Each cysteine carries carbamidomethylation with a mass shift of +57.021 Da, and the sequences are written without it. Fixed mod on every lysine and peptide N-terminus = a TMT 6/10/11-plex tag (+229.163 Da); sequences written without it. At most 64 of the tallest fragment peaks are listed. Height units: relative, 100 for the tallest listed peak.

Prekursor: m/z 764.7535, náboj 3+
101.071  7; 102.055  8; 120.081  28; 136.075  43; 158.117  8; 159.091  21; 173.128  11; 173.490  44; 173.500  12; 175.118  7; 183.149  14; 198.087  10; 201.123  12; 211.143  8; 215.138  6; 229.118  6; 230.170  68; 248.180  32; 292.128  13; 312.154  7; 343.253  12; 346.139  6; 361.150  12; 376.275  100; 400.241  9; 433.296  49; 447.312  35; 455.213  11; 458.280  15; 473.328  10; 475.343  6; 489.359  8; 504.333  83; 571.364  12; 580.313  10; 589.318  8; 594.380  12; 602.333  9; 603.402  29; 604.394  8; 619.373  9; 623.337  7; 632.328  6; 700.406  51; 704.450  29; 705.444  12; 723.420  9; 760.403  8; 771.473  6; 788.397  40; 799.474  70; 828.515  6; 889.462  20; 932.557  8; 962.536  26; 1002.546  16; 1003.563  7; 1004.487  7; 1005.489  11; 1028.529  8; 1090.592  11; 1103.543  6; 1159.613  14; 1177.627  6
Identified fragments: [(102.055, "imm(E)"), (120.081, "imm(F)"), (230.170, "tag ion"), (343.253, "b1+"), (376.275, "y1+"), (447.312, "y2+"), (594.380, "y3+"), (632.328, "b3+"), (723.420, "y4+"), (889.462, "b6+"), (1002.546, "b7+")]
Top hit: LCEISGIPLEDIEFAK
ID confidence: fairly high
Formula: C98[13C]8H172N20[15N]2O31S | Monoisotopic mass: 2291.2489 Da | Precursor error: -4.4 ppm | Cleavages seen: 8 of 15 | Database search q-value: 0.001 | Measured neutral mass: 2291.239 Da

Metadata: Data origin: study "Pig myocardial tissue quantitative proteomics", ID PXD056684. Sample from Sus scrofa domesticus. The sample: strain: Large White; material: myocardial tissue. Cleaved with trypsin. Tandem mass spectra were obtained on Orbitrap Fusion by means of HCD fragmentation.